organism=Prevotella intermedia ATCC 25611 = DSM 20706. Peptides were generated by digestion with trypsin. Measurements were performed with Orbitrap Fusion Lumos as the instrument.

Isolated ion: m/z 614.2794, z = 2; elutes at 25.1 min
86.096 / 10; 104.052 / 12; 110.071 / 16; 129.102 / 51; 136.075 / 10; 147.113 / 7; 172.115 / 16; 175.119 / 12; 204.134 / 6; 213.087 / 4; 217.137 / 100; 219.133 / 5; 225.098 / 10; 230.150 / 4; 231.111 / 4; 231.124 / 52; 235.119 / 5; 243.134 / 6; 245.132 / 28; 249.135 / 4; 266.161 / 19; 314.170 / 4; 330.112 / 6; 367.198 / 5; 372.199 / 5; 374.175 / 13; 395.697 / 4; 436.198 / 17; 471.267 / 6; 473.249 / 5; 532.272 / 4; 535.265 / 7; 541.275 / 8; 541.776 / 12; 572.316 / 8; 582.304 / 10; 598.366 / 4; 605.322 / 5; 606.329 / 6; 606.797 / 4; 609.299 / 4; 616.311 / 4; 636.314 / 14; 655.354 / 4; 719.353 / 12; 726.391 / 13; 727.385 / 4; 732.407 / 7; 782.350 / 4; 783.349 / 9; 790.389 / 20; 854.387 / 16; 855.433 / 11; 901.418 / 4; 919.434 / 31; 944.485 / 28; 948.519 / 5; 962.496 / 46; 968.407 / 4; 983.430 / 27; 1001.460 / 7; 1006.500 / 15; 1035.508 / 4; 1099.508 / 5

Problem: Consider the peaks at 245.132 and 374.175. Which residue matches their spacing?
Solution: Gap: 129.043 | Match: glutamate (E) | Residue mass: 129.043

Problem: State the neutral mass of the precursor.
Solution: Multiplying (m/z − 1.00728) by 2 gives a neutral mass of 1226.544 Da.

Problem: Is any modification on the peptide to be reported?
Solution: Yes, the peptide carries oxidation on M5 and oxidation on M9.

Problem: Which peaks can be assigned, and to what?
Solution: immonium L/I 86.096; immonium M 104.052; y1 175.119; a2 217.137; b2 245.132; int(IEA) 314.170; y3-CH4SO 372.199; b3 374.175; y3 436.198; y4-CH4SO 471.267; y4 535.265; y5-CH4SO 572.316; y5 636.314; y6-CH4SO 719.353; y6 783.349; y7-CH4SO 790.389; y7 854.387; y8-CH4SO 919.434; y8 983.430

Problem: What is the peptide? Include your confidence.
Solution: MIEAM[Oxidation]TVNM[Oxidation]R
Probability correct: 99%
Alternatives: none

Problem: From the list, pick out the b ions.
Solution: b2 and b3.

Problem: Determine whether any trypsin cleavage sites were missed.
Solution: No site was missed.

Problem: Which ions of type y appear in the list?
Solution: y1, y3, y4, y5, y6, y7 and y8.

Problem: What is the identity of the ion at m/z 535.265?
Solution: The annotation at m/z 535.265 is y4, which stands for the last 4 residues (VNMR), charge 1+.